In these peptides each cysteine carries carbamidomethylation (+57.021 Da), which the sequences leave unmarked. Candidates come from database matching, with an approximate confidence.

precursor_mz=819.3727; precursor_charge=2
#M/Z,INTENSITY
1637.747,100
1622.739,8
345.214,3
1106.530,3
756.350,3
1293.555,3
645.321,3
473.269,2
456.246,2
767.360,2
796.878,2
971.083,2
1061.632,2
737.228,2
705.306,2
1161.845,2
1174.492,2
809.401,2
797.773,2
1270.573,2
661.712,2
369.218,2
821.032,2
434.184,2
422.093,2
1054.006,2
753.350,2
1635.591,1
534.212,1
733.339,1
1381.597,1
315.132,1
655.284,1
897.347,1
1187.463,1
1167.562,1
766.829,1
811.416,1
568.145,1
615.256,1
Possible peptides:
* KQCDWFQGDQPTK (90%)
Molecular formula: C71H104N20O23S
Error: +0.3 ppm
Matched intensity: 69%
Stretches of unproven order: K1-Q2, C3-D4, W5-Q7, G8-D9, P11-K13
Peak assignments: y(3) 345.21, y(4)-NH3 456.25, y(4) 473.27, y(6) 645.32, y(7)-NH3 756.35, y(9) 1106.53, b(10) 1293.56, y(11) 1381.60, precursor 1637.75

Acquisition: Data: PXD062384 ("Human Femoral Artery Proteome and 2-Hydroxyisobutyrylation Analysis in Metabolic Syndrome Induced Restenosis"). Sample origin: Homo sapiens. The proteins were cleaved with trypsin. Data acquired on timsTOF Pro. The peak lists were processed by MaxQuant, which moves fragments of known charge to their 1+ m/z.